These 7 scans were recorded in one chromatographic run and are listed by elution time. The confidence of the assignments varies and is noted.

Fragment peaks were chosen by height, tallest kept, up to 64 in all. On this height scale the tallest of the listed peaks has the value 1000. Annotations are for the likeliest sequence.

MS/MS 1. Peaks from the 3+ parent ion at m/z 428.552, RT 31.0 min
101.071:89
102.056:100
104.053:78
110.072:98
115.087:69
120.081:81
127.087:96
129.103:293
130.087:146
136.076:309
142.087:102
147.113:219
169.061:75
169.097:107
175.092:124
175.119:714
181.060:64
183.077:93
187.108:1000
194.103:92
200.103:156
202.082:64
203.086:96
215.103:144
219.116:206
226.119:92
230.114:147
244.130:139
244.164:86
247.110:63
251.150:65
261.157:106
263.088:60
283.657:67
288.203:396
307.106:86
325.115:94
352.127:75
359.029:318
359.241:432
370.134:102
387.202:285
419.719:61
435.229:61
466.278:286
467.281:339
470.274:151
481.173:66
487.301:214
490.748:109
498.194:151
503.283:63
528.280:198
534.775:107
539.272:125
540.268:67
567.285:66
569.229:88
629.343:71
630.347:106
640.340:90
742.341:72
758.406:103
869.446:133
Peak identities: y1+ (147.113), y2+ (261.157), y4+ (503.283), y5+ (640.340), y7+ (869.446), y7++ (435.229), y9++ (534.775), b2+ (215.103), y1-H2O+ (129.103), y1-NH3+ (130.087), y2-NH3+ (244.130), y8-NH3++ (490.748), a2+ (187.108), Q immonium (101.071), E immonium (102.056), H immonium (110.072)
Shortlist: {"DVAQTQHLENK at M+1": 0.99}
Monoisotopic mass: 1281.6313 Da | Share of listed intensity explained: 29% | Protein: Inner centromere protein (INCENP, P53352)

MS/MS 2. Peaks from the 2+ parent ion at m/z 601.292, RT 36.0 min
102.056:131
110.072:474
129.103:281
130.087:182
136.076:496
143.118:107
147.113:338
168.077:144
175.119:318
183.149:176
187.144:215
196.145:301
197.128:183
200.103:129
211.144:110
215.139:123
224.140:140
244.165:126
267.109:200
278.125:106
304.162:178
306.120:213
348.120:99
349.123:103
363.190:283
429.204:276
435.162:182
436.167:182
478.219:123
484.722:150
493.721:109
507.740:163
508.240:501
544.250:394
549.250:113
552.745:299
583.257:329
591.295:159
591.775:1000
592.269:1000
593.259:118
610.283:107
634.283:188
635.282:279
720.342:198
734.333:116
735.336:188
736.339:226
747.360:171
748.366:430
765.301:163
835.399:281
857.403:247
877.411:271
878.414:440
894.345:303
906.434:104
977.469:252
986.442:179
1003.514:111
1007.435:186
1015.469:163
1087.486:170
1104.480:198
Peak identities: y1+ (147.113), y3+ (363.190), y4+ (478.219), y5+ (591.295), y6+ (720.342), y7+ (857.403), y7++ (429.204), y8+ (986.442), y8++ (493.721), y9+ (1087.486), y9++ (544.250), b2+ (215.139), b5+ (610.283), y1-H2O+ (129.103), y1-NH3+ (130.087), y8-H2O++ (484.722), b2-H2O+ (197.128), a2+ (187.144), precursor-NH3++ (592.269), E immonium (102.056), H immonium (110.072)
Shortlist: {"ITEHELDSEK at M+1": 0.99}
Monoisotopic mass: 1199.5670 Da | Share of listed intensity explained: 35% | Protein: Zinc finger MYM-type containing 4 (ZMYM4, A0A8V0YM13)

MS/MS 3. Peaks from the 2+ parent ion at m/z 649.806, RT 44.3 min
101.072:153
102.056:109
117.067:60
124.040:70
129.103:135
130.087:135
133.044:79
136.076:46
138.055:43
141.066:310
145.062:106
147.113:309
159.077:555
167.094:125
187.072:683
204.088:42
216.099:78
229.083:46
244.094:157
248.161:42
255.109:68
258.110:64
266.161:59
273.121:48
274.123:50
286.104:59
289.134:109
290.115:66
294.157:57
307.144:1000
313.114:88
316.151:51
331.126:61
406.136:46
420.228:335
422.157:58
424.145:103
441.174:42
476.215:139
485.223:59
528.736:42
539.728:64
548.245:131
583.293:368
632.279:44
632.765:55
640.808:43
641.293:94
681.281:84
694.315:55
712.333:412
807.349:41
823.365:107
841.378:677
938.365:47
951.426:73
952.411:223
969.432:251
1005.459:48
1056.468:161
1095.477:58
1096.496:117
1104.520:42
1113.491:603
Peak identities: y1+ (147.113), y5+ (583.293), y6+ (712.333), y7+ (841.378), y8+ (969.432), y8++ (485.223), y9+ (1056.468), y9++ (528.736), y1-H2O+ (129.103), y1-NH3+ (130.087), y6-H2O+ (694.315), y7-H2O+ (823.365), y8-H2O+ (951.426), y8-NH3+ (952.411), y8-H2O++ (476.215), a1+ (101.072), int AAM[+15.9949] (290.115), E immonium (102.056)
Shortlist: {"QLSQEEFAAM[+15.9949]K at M+1": 0.85, "none of these": 0.15}
Monoisotopic mass: 1296.6020 Da | Share of listed intensity explained: 36%

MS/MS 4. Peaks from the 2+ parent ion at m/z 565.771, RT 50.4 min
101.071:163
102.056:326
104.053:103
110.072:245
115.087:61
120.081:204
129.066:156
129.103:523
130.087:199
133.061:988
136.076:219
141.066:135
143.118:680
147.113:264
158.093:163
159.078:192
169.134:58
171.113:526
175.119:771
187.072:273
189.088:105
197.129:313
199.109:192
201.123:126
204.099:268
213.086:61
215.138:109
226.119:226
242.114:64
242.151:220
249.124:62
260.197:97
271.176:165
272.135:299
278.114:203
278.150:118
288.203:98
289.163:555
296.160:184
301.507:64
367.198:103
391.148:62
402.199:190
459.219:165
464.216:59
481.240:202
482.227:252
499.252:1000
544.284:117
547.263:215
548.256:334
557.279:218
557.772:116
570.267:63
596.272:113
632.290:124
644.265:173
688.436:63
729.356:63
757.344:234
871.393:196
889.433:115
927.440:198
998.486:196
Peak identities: y1+ (133.061), y2+ (204.099), y4+ (402.199), y5+ (499.252), b2+ (171.113), b3+ (242.151), b7+ (632.290), b10+ (927.440), b11+ (998.486), y2-NH3+ (187.072), y5-H2O+ (481.240), y5-NH3+ (482.227), y6-H2O+ (596.272), a2+ (143.118), int PPT-H2O (278.150), int PPT (296.160), int PPTA (367.198), int STSD (391.148)
Shortlist: {"GIASTSDPPTAN": 0.99}
Monoisotopic mass: 1129.5251 Da | Share of listed intensity explained: 40%

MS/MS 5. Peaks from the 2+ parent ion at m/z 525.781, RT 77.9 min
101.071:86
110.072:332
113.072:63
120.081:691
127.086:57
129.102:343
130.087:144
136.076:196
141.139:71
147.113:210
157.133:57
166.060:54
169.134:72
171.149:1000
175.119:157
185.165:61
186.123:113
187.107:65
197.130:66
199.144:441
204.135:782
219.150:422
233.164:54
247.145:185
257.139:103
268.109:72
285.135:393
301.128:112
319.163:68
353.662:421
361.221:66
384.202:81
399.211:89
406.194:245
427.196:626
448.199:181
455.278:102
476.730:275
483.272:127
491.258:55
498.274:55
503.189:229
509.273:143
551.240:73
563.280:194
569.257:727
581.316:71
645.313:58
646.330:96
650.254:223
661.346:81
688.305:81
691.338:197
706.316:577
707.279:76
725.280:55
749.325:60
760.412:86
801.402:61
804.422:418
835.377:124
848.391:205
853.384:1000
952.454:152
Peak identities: y1+ (175.119), y3+ (361.221), y5+ (563.280), y6+ (691.338), y7+ (804.422), b2+ (247.145), a2+ (219.150), Q immonium (101.071), F immonium (120.081)
Shortlist: {"FVLQSDSVR": 0.80, "none of these": 0.20}

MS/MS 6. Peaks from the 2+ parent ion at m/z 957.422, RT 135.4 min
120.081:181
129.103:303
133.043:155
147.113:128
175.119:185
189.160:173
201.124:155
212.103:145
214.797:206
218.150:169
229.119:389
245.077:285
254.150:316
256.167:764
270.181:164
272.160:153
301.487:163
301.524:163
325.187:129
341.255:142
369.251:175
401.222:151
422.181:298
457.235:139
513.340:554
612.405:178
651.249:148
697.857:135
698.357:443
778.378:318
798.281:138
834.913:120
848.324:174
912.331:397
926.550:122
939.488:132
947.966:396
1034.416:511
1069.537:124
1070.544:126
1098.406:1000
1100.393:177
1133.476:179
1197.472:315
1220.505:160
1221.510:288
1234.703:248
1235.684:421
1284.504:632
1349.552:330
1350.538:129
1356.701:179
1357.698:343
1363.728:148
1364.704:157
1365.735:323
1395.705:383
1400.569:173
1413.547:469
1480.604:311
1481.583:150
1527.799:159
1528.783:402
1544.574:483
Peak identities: y1+ (175.119), y3+ (422.181), y5+ (651.249), y6+ (798.281), y7+ (912.331), y8+ (1098.406), y9+ (1197.472), y10+ (1284.504), y11+ (1413.547), y12+ (1544.574), b3+ (256.167), b4+ (369.251), y7-CH4SO+ (848.324), y9-CH4SO+ (1133.476), y10-CH4SO+ (1220.505), y11-CH4SO+ (1349.552), b7-H2O+ (698.357), a2+ (129.103), a4+ (341.255), int GVL (270.181), int GVLM (401.222), C(cam) immonium (133.043), y10-CH4SO+ iso1 (1221.510)
Shortlist: {"VGVLMESVWNM[+15.9949]NDSC[+57.0215]R at M+1": 0.99}
Monoisotopic mass: 1911.8277 Da | Share of listed intensity explained: 45%

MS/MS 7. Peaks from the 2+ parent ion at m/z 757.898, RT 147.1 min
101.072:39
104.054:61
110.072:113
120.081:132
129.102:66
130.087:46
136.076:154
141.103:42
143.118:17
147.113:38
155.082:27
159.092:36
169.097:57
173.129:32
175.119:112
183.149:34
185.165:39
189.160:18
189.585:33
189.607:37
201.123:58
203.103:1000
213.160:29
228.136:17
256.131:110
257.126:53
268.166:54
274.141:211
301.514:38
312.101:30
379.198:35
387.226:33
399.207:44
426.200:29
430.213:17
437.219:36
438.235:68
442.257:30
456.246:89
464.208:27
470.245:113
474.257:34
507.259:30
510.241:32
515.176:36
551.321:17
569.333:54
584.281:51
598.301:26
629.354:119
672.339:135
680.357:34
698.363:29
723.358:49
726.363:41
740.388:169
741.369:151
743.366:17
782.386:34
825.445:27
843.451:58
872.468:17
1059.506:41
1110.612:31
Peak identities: y2+ (203.103), y7+ (672.339), b3+ (274.141), b4+ (387.226), b5+ (474.257), b8+ (843.451), b11+ (1110.612), y8-H2O+ (782.386), b3-H2O+ (256.131), b5-H2O+ (456.246), b6-H2O+ (569.333), b8-H2O+ (825.445), int AP-CO (141.103), int PG (155.082), int AP (169.097), int LS-CO (173.129), int VL-CO (185.165), int LS (201.123), int VL (213.160), int QQ (257.126), int PGL (268.166), int PGLM (399.207), int PGLMA (470.245), Q immonium (101.072), M immonium (104.054)
Shortlist: {"SSVLSIQQPGLMAPS": 0.90}
Monoisotopic mass: 1513.7810 Da | Share of listed intensity explained: 55% | Protein: SEC24 homolog A, COPII coat complex component (SEC24A, E1BSA7)

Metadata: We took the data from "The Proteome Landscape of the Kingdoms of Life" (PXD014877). Enzyme used for proteolysis: trypsin. Instrument: Q Exactive (fragmentation by HCD).